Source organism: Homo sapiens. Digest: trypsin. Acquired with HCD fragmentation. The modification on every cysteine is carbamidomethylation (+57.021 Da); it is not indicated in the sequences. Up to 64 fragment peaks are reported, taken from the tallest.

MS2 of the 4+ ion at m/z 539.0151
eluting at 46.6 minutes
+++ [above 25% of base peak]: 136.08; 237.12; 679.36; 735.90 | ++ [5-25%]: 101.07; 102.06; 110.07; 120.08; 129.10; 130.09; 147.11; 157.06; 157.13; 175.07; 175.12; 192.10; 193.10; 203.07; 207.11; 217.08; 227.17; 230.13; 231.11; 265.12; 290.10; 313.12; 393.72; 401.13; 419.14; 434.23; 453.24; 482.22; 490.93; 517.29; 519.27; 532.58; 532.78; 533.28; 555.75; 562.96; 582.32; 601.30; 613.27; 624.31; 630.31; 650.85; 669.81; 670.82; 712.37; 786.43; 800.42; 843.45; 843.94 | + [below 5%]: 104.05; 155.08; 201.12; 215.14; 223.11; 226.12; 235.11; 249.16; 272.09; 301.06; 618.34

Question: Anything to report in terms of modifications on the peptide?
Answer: No.

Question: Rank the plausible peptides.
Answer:
- TYSDSELGHVGSYLQGQRR | 99%

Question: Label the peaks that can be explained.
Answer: 175.12 (y1); 532.78 (y9^2); 582.32 (y10^2); 650.85 (y11^2); 434.23 (y11^3); 679.36 (y12^2); 453.24 (y12^3); 735.90 (y13^2); 490.93 (y13^3); 800.42 (y14^2); 843.94 (y15^2); 562.96 (y15^3); 601.30 (y16^3); 630.31 (y17^3); 265.12 (b2); 237.12 (a2); 175.07 (internal-SD-28); 203.07 (internal-SD); 217.08 (internal-SE); 272.09 (internal-SDS-18); 290.10 (internal-SDS); 419.14 (internal-SDSE); 101.07 (Imm-Q); 102.06 (Imm-E); 110.07 (Imm-H); 136.08 (Imm-Y)

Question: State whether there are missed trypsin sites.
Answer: 1 found, after R18.